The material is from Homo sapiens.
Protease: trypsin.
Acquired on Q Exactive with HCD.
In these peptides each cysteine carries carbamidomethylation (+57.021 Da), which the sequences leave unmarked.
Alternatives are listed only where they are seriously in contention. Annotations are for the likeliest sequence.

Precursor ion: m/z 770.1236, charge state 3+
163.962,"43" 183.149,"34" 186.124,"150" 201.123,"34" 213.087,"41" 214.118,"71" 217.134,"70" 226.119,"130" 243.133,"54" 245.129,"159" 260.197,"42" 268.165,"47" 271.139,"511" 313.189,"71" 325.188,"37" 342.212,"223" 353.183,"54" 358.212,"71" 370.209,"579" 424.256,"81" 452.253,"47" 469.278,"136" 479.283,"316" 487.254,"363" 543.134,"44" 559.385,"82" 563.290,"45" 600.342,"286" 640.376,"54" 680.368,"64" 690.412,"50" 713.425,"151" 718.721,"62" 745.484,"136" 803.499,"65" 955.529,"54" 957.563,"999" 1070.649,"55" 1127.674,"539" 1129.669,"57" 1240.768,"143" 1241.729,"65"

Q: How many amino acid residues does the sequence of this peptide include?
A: The peptide is 22 residues long.

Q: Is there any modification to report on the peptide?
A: No reportable modification.

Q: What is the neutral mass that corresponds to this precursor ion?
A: The calculation (m/z − 1.00728) × 3 returns 2307.349 Da.

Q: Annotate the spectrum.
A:
260.197 → y_2
559.385 → y_5
745.484 → y_7
957.563 → y_9
479.283 → y_9++
1070.649 → y_10
1127.674 → y_11
1240.768 → y_12
271.139 → b_3
370.209 → b_4
469.278 → b_5
955.529 → b_9
353.183 → b_4-NH3
452.253 → b_5-NH3
342.212 → a_4
186.124 → VN-CO internal
201.123 → SI internal
213.087 → PD internal
214.118 → VN internal
217.134 → PF-CO internal
243.133 → LE internal
245.129 → PF internal
268.165 → GLP internal
313.189 → VNV internal
358.212 → PFL internal
487.254 → PFLE internal
600.342 → PFLEL internal
713.425 → PFLELI internal

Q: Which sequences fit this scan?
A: GVNVVPFLELIGLPDSVVSILK - near certain

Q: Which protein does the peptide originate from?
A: Protein FAM210A (FAM210A, Q96ND0), residues 159 to 180.

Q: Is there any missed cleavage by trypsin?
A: No site was missed.